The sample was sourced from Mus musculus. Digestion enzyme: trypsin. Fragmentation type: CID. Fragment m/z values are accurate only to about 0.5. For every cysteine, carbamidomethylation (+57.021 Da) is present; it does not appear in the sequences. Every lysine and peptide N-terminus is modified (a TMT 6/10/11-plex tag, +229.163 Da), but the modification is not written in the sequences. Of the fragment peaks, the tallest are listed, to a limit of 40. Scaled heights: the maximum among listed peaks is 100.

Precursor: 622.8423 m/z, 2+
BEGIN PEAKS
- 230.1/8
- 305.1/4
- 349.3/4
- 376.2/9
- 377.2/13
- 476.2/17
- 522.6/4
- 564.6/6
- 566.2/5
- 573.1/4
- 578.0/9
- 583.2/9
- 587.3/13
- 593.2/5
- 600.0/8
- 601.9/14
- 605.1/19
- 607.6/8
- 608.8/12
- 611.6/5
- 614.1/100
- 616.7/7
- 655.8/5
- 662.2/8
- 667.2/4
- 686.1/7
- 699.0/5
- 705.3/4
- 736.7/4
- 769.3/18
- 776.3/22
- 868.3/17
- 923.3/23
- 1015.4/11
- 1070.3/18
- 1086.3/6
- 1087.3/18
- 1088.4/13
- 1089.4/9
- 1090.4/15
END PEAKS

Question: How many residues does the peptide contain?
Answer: Length: 7 residues.

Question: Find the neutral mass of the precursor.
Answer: Neutral mass = 2 × (m/z − 1.00728) = 1243.670 Da.

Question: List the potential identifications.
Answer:
1) FVWNFFR	high

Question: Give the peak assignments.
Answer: y4 = 583.2, y5 = 769.3, y6 = 868.3, b1 = 377.2, b2 = 476.2, b3 = 662.2, b4 = 776.3, b5 = 923.3, b6 = 1070.3, y2-NH3 = 305.1, y4-NH3 = 566.2, a1 = 349.3, prec-H2O²⁺ = 614.1

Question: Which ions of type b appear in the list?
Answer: b1, b2, b3, b4, b5 and b6.

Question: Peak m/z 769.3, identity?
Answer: Peak m/z 769.3 -> y5: the last 5 residues (WNFFR), charge 1+.

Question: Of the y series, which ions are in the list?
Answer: y4, y5 and y6.

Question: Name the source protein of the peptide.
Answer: Solute carrier family 53 member 1 (Xpr1, Q9Z0U0), residues 604 to 610.